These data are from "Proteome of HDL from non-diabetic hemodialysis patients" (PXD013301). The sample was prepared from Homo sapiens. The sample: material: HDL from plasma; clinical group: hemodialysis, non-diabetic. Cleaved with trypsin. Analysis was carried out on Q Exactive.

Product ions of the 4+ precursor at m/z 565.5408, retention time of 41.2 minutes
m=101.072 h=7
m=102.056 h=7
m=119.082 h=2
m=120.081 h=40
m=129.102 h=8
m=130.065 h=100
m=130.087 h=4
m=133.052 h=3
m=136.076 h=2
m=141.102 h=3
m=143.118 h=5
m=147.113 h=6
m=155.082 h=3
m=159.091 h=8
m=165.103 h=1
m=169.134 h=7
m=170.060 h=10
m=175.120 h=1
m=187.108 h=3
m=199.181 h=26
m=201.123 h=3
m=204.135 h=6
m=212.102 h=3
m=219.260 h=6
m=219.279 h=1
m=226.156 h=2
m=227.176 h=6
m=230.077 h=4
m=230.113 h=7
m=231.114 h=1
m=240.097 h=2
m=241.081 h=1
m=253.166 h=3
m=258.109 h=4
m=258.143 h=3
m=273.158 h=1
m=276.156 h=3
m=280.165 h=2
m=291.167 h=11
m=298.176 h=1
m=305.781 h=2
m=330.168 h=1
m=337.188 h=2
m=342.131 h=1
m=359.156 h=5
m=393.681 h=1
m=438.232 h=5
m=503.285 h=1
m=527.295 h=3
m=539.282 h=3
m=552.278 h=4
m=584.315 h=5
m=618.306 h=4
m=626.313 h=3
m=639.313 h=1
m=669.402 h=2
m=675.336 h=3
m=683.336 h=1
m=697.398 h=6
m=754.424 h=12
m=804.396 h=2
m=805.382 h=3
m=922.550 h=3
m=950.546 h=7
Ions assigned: y1 +K = 147.113 | y2 +E = 276.156 | y4 +NL = 503.285 | y5 +D = 618.306 | y6 +W = 804.396 | b4 = 584.315 | b5 +L = 697.398 | b6 +G = 754.424 | b8 +PV = 950.546 | y1-H2O = 129.102 | y1-NH3 = 130.087 | y2-H2O = 258.143 | a1 = 143.118 | a5 = 669.402 | a8 = 922.550 | int(PVT-H2O) = 280.165 | int(PVT) = 298.176 | int(TQE) = 359.156 | int(REQL) = 527.295 | Q immonium = 101.072 | E immonium = 102.056 | F immonium = 120.081 | W immonium = 159.091
ID: (+57.02)-LREQLGPVTQEFWDNLEK
Posterior probability: 0.40
Other possibilities: LRE(+57.02)QLGPVTQEFWDNLEK, 0.30
The peaks do not settle the modification site.
Measured neutral mass: 2258.134 Da